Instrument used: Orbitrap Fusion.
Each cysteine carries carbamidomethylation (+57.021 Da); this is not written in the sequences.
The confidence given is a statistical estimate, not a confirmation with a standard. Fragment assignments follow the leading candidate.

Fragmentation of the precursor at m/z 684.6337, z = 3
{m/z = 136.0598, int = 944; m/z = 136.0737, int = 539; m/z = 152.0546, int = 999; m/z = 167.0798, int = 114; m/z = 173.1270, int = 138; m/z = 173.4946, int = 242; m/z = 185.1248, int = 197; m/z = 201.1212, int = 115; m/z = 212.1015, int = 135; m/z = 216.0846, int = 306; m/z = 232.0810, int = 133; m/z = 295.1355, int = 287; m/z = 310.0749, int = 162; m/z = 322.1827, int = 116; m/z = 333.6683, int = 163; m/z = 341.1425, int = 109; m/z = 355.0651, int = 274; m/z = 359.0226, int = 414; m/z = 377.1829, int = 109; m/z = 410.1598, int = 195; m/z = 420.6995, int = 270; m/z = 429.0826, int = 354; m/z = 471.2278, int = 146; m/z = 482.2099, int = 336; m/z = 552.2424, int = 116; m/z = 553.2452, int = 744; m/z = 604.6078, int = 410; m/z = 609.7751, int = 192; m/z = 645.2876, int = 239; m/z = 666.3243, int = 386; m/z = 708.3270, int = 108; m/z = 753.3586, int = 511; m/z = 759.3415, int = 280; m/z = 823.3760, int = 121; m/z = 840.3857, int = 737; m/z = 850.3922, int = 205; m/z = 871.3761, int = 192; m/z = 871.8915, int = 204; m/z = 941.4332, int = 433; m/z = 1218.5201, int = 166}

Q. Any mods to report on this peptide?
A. Modified: yes (phosphorylation on S3 and a heavy SILAC label on R19).

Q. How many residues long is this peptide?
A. Peptide length = 19 residues.

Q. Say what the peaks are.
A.
* 185.12 = y1 +R[+10.0083]
* 322.18 = y2 +H
* 482.21 = y3 +C
* 553.25 = y4 +A
* 666.32 = y5 +L
* 333.67 = y5^2
* 753.36 = y6 +S
* 377.18 = y6^2
* 840.39 = y7 +S
* 420.70 = y7^2
* 941.43 = y8 +T
* 471.23 = y8^2
* 1218.52 = y11 +GGY
* 609.78 = y11^2
* 645.29 = y12^2 +A
* 759.34 = y14^2 +DL
* 823.38 = y15^2 +Q
* 871.89 = y16^2 +P
* 310.07 = b3 +AAS[+79.9663]
* 212.10 = b3-98
* 552.24 = b6-98
* 850.39 = b10-98
* 173.13 = internal SL-28
* 201.12 = internal SL
* 341.14 = internal PQD
* 136.07 = immonium Y

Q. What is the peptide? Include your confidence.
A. AAS[+79.9663]PQDLAGGYTSSLACHR[+10.0083], confident, 99%